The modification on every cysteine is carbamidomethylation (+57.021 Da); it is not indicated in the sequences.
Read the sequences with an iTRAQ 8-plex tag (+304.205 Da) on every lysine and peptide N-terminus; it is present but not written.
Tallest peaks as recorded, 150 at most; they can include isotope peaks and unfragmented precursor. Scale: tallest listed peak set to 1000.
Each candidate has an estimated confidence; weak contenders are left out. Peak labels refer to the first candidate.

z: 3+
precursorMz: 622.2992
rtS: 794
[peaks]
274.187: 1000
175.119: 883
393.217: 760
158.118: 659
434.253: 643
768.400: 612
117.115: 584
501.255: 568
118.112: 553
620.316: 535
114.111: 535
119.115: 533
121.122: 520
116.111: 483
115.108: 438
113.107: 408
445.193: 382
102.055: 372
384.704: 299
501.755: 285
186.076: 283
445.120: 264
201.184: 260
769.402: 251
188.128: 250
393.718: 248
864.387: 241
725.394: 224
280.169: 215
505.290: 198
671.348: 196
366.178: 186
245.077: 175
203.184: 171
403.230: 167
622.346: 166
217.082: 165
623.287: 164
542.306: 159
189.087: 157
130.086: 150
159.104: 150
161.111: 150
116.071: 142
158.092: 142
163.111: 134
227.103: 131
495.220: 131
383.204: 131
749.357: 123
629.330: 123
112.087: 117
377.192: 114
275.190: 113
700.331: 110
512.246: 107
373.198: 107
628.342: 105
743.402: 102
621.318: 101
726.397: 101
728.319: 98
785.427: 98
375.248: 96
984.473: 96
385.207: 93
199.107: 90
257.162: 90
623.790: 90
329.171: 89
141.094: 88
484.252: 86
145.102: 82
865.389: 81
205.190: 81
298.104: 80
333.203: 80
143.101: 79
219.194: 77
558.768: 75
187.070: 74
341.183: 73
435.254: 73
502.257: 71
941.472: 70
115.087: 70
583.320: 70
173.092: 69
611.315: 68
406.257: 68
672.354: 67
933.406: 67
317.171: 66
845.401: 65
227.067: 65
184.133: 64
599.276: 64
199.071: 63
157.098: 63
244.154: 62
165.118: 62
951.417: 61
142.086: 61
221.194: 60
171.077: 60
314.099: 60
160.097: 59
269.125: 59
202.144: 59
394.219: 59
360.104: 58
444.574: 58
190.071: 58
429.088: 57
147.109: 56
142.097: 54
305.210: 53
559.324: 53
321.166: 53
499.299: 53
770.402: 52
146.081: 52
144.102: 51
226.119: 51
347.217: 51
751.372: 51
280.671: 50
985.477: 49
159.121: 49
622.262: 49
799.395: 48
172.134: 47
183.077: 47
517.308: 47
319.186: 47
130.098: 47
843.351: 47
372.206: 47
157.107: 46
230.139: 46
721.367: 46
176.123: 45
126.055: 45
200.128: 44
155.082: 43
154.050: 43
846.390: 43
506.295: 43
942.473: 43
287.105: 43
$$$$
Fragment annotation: 175.119: y1 +R; 274.187: y2 +V; 403.230: y3 +E; 280.169: y4 2+ +R; 785.427: y6 +PE; 393.217: y6 2+; 501.255: y8 2+ +SE; 558.768: y9 2+ +D; 434.253: b1 +E; 505.290: b2 +A; 620.316: b3 +D; 749.357: b4 +E; 864.387: b5 +D; 951.417: b6 +S; 157.107: y1-H2O; 158.092: y1-NH3; 257.162: y2-NH3; 542.306: y4-NH3; 671.348: y5-NH3; 768.400: y6-NH3; 384.704: y6-NH3 2+; 984.473: y8-NH3; 933.406: b6-H2O; 406.257: a1; 721.367: a4; 187.070: int. AD; 189.087: int. SE-CO; 199.071: int. SE-H2O; 199.107: int. EP-CO; 217.082: int. SE; 227.067: int. DE-H2O; 227.103: int. EP; 245.077: int. DE; 360.104: int. DED; 383.204: int. PER; 512.246: int. EPER; 611.315: int. PEREV; 102.055: E immonium; 112.087: R-NH3 immonium; 305.210: whole tag; 113.107: reporter; 114.111: reporter; 115.108: reporter; 116.111: reporter; 117.115: reporter; 118.112: reporter; 119.115: reporter; 121.122: reporter; 176.123: y1 iso1; 275.190: y2 iso1; 280.671: y4 2+ iso1; 385.207: y6-NH3 2+ iso1; 393.718: y6 2+ iso1; 394.219: y6 2+ iso2; 435.254: b1 iso1; 501.755: y8 2+ iso1; 502.257: y8 2+ iso2; 506.295: b2 iso1; 621.318: b3 iso1; 672.354: y5-NH3 iso1; 769.402: y6-NH3 iso1; 770.402: y6-NH3 iso2; 865.389: b5 iso1; 985.477: y8-NH3 iso1
Sequence: EADEDSEPEREVR
Certainty: 99%
Close rivals: n/a
Modified residues: only the fixed ones
Chemical formula: C68[13C]7H121N22[15N]O32
Precursor mass error: +0.2 ppm
Share of listed intensity explained: 64%
Measured neutral mass: 1863.876 Da

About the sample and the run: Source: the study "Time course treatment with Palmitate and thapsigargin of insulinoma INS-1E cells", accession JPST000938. Material from Rattus rattus was analysed. Conditions of this sample: material: INS-1E insulinoma cells; strain: INS-1E. Protease for the digest: trypsin. The mass spectrometer used was LTQ Orbitrap Velos, with HCD as the fragmentation method.